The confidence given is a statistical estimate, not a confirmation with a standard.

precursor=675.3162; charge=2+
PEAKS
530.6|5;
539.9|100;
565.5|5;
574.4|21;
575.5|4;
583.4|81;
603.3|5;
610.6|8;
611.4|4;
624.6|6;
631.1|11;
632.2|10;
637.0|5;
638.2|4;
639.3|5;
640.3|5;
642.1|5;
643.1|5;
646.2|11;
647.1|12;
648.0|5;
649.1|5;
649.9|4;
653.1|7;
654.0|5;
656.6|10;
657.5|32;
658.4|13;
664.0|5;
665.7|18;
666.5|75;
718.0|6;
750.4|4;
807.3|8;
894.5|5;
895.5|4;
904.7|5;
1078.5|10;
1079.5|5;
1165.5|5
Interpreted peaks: 750.4 [y7], 807.3 [y8 +G], 894.5 [y9 +S], 1078.5 [y11 +PS], 539.9 [y11^2], 1165.5 [y12 +S], 583.4 [y12^2], 657.5 [b8], 574.4 [y12-H2O^2], 631.1 [y13-H2O^2], 639.3 [b8-H2O], 666.5 [parent-H2O^2], 658.4 [b8+i], 1079.5 [y11+i]
Match: ALSPSSGGSEQSSR
Conf.: almost certain
Alternative assignments: none in contention
Modified residues: none
Formula: C52H88N18O24
Theoretical neutral mass: 1348.6219 Da
Share of listed intensity explained: 69%
Cleavages seen: 6 of 13
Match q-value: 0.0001
Order not shown by the fragments: A1-L2, P4-S5, S9-R14

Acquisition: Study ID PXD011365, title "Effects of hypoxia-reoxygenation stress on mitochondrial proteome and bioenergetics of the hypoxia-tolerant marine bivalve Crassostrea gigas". organism=Magallana gigas. Sample conditions: material: gill mitochondria; extract: phosphoprotein-enriched mitochondrial proteins. The sample was digested using trypsin. Expect fragment mass errors of up to 0.5 m/z.